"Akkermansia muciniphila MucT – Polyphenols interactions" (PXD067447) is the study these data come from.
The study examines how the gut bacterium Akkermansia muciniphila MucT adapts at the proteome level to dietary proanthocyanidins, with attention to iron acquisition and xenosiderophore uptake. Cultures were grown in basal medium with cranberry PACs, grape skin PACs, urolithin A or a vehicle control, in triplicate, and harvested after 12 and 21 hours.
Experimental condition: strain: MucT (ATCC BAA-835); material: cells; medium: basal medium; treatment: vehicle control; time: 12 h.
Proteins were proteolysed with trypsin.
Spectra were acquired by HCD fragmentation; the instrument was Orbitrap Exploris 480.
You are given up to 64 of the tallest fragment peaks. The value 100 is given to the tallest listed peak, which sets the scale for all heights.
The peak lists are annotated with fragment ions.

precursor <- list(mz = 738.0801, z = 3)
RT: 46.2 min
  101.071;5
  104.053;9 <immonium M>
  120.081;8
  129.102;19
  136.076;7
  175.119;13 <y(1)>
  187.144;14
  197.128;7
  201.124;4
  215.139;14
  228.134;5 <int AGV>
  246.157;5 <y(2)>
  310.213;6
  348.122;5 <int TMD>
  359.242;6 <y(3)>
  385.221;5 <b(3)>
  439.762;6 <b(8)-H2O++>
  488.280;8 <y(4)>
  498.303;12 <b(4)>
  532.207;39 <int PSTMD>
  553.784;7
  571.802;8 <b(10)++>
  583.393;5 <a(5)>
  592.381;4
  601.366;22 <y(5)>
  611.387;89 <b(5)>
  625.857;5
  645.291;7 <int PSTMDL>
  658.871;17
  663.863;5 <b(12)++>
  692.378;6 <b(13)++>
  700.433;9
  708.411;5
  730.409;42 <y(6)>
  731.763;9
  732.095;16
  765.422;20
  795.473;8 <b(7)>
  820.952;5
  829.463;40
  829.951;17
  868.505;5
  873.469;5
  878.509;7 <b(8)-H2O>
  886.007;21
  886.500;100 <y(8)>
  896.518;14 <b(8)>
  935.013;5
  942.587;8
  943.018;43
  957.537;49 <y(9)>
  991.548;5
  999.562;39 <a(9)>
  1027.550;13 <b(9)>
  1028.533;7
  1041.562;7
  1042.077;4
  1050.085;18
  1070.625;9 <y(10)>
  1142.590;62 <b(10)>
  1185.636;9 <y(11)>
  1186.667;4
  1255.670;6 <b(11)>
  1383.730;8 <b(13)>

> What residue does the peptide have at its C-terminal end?
Arginine, symbol R.

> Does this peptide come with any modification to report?
No reportable modification.

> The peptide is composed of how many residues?
Residue count: 20.

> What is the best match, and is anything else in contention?
RLDIIPSTMDLAGVEIELAR (prob. 90%)

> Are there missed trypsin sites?
missed=1; after R1.

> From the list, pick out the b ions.
b3, b4, b5, b7, b8, b9, b10, b11, b12 and b13.

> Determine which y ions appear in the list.
y1, y2, y3, y4, y5, y6, y8, y9, y10 and y11.